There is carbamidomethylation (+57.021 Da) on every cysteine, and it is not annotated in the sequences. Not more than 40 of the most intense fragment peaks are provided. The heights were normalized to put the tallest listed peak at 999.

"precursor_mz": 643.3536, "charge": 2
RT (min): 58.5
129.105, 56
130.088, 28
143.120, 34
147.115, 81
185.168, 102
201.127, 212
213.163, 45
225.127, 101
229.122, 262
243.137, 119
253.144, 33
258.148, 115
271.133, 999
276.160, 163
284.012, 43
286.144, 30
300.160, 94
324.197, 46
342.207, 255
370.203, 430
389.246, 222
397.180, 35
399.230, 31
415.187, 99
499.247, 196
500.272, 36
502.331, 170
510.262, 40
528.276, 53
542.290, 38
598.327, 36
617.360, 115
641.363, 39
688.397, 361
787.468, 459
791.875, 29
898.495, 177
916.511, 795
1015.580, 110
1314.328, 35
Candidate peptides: {"[+42.0106]-DLVEVADILEK": "99%"}
Mass error: +8.8 ppm; Source protein: GrpE protein homolog 2, mitochondrial (GRPEL2, Q8TAA5); Residues: 112-122
Peak assignments: 147.115 y1 | 276.160 y2 | 389.246 y3 | 502.331 y4 | 617.360 y5 | 688.397 y6 | 787.468 y7 | 916.511 y8 | 1015.580 y9 | 271.133 b2 | 370.203 b3 | 499.247 b4 | 129.105 y1-H2O | 130.088 y1-NH3 | 258.148 y2-H2O | 898.495 y8-H2O | 243.137 a2 | 342.207 a3 | 185.168 internal-LV-CO | 201.127 internal-VE-CO | 213.163 internal-LV | 229.122 internal-VE | 286.144 internal-VAD | 300.160 internal-EVA | 399.230 internal-VEVA | 415.187 internal-EVAD

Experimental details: Material from Homo sapiens was analysed. Proteolysis: trypsin. Dissociation method: HCD.